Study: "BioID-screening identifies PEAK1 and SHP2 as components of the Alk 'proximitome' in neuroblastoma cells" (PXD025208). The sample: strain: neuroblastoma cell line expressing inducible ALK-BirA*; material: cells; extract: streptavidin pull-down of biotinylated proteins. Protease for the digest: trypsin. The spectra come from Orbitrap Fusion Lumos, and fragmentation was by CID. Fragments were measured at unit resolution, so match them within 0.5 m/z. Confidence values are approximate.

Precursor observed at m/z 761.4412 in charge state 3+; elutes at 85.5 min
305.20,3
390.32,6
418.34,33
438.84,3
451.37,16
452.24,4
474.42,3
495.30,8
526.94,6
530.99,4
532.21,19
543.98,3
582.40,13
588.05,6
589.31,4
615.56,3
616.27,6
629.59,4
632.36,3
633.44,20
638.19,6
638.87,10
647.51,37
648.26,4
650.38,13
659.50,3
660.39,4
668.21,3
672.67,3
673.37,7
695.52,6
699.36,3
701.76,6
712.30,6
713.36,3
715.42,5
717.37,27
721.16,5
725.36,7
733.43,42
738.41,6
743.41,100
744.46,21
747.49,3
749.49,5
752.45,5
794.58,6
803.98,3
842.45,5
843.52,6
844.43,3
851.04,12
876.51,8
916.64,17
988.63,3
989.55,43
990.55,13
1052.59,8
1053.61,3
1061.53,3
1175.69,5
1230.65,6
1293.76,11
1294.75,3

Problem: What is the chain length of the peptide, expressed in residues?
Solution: Its length is 15 residues.

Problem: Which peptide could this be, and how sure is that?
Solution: [TMTpro]-QVQSEIPGSPIFLMK[TMTpro]
Conf.: firm, 99%

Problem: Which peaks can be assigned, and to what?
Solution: 451.37 y1, 452.24 y1 isotope, 532.21 b2, 543.98 b7^2, 582.40 y2, 632.36 a3, 638.87 y9-17^2 or y9-18^2, 647.51 y9^2, 660.39 b3, 747.49 b4, 794.58 b12^2, 851.04 b13^2, 876.51 b5, 916.64 b14^2 or y14-18^2, 989.55 b6, 990.55 b6 isotope, 1052.59 y6, 1053.61 y6 isotope, 1230.65 b9, 1293.76 y9, 1294.75 y9 isotope

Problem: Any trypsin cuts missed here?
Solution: Missed cleavages: none.

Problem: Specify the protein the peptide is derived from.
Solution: Acetyl-CoA carboxylase 2 (ACACB, O00763), residues 479 to 493.

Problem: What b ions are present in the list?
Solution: b2, b3, b4, b5, b6, b7, b9, b12 and b13.

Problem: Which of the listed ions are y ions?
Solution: y1, y2, y6 and y9.